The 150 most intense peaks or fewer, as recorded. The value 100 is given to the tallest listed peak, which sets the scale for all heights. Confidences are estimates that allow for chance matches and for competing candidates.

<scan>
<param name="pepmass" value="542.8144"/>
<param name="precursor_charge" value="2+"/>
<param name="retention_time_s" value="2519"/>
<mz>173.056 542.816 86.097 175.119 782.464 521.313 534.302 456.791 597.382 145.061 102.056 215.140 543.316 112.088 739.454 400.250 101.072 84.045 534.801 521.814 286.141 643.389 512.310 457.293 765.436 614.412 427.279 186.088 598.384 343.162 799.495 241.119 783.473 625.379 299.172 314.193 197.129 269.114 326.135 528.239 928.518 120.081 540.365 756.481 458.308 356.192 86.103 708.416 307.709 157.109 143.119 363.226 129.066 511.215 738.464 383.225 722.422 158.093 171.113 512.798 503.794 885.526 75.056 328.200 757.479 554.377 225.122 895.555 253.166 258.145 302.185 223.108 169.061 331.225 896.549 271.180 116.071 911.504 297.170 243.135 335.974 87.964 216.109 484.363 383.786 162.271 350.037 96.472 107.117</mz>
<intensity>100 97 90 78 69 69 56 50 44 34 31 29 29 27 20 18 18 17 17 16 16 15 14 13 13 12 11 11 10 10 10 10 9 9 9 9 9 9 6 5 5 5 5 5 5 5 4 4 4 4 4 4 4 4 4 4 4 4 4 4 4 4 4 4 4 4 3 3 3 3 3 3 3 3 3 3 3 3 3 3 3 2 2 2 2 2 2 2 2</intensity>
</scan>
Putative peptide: [Carbamyl]-EIGQGIIRR, good, 90%
Mods: carbamylation on the N-terminus
Calculated mass: 1083.6149 Da
Share of listed intensity explained: 73%
Cleavages seen: 6 of 8
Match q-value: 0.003
Measured neutral mass: 1083.614 Da
Order not shown by the fragments: I6-R8
What each peak is:
175.12	y1
614.41	y5
307.71	y5++
799.50	y7
400.25	y7++
456.79	y8++
173.06	b1
286.14	b2
343.16	b3
528.24	b5
157.11	y1-H2O
158.09	y1-NH3
314.19	y2-NH3
427.28	y3-NH3
540.37	y4-NH3
597.38	y5-NH3
363.23	y6-NH3++
782.46	y7-NH3
895.56	y8-NH3
511.22	b5-NH3
145.06	a1
258.15	a2
534.30	prec-NH3++
542.82	prec++
143.12	IG-CO internal
171.11	IG internal
186.09	GQ internal
299.17	IGQ internal
356.19	IGQG internal
84.05	imm(E-H2O)
86.10	imm(L/I)
101.07	imm(Q)
102.06	imm(E)
112.09	imm(R-NH3)
457.29	y8++ isotope
534.80	prec-NH3++ isotope
543.32	prec++ isotope
598.38	y5-NH3 isotope
783.47	y7-NH3 isotope

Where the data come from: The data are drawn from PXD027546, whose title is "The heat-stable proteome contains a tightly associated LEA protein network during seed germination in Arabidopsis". Source organism: Arabidopsis thaliana. The study follows Arabidopsis seed germination over 72 hours, from dry seed through 24, 36, 48, 60 and 72 hours after imbibition. It focuses on the heat-stable proteome, including late embryogenesis abundant proteins, alongside primary metabolites. Three biological replicates per time point were used for proteomics. Heat-stable protein fraction (95 °C, 10 min); filter-aided urea digestion with trypsin/Lys-C; C18 desalting; nanoLC on a PepMap C18 25 cm column with a 120 min gradient; Q Exactive HF, data-dependent top-10 positive-mode acquisition. Sample details: strain: Col-0; genotype: wild type; extract: heat-stable protein fraction. Peptides were generated by digestion with trypsin. These are HCD spectra acquired on Q Exactive HF.